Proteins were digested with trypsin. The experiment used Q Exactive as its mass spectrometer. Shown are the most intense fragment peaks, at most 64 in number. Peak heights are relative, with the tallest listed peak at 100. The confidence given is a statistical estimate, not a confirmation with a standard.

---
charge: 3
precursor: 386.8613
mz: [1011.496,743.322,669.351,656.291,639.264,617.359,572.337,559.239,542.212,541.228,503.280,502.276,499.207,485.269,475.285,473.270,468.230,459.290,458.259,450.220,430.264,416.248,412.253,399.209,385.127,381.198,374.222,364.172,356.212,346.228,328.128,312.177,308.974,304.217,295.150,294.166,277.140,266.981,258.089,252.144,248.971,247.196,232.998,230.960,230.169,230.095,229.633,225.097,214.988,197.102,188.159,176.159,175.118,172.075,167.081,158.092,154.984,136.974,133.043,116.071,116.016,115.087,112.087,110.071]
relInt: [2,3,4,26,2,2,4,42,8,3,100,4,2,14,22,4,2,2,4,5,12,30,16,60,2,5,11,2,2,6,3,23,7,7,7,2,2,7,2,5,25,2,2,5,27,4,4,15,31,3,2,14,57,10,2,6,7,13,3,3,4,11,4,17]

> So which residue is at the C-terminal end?
Arginine, written R.

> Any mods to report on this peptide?
Yes - a TMT 6/10/11-plex tag on the N-terminus and carbamidomethylation on C4.

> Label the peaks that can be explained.
- 175.118: y1 +R
- 312.177: y2 +H
- 399.209: y3 +S
- 559.239: y4 +C[+57.0215]
- 656.291: y5 +P
- 743.322: y6 +S
- 416.248: b1 +[+229.1629]-W
- 503.280: b2 +S
- 158.092: y1-NH3
- 294.166: y2-H2O
- 295.150: y2-NH3
- 381.198: y3-H2O
- 541.228: y4-H2O
- 542.212: y4-NH3
- 639.264: y5-NH3
- 485.269: b2-H2O
- 475.285: a2
- 572.337: a3
- 197.102: int. SH-CO
- 225.097: int. SH
- 230.095: int. PC[+57.0215]-CO
- 258.089: int. PC[+57.0215]
- 385.127: int. C[+57.0215]SH
- 110.071: immonium H
- 112.087: immonium R-NH3
- 133.043: immonium C(cam)
- 230.169: intact tag

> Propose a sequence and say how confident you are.
[+229.1629]-WSPC[+57.0215]SHR 99%

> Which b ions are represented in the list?
b1 and b2.

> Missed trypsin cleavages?
Zero.

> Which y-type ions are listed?
y1, y2, y3, y4, y5 and y6.